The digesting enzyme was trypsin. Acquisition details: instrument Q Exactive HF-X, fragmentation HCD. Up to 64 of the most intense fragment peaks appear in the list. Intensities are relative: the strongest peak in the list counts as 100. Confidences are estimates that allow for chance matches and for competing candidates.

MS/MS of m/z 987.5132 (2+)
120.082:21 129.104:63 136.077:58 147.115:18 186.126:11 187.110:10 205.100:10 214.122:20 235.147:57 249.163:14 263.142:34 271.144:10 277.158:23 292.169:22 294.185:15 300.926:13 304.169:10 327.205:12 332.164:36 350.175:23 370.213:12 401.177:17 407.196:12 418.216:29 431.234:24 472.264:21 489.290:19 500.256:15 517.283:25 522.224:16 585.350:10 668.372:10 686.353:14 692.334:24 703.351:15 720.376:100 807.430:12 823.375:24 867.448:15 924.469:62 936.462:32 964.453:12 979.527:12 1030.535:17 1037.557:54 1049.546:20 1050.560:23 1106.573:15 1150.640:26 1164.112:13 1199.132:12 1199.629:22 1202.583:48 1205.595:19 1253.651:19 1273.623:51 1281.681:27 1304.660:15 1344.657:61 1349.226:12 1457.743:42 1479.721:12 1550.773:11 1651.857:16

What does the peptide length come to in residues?
19 residues long.

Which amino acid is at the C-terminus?
Lysine, symbol K.

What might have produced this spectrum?
FGVNVLAAGDTFNGTYSLK
ID confidence: secure
Also possible: none in contention

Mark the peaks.
120.082: imm F
129.104: y1-H2O
136.077: imm Y
147.115: y1
205.100: b2
271.144: internal-GVN
304.169: b3
327.205: internal-NVL
370.213: internal-GVNV
418.216: b4
489.290: a5
500.256: b5-NH3
517.283: b5
668.372: y6
720.376: y14-H2O++
1030.535: y9
1202.583: y11
1273.623: y12
1344.657: y13
1457.743: y14
Probable second peptide in the scan: YKDDGLMILGFPSNQFK (2+), giving b2 292.169, y2 294.185, b3 407.196, b4 522.224, b6 692.334, b7 823.375, y7 867.448, y8 924.469, b8 936.462, y9 1037.557, b9 1049.546, b10 1106.573, y10 1150.640, y11 1281.681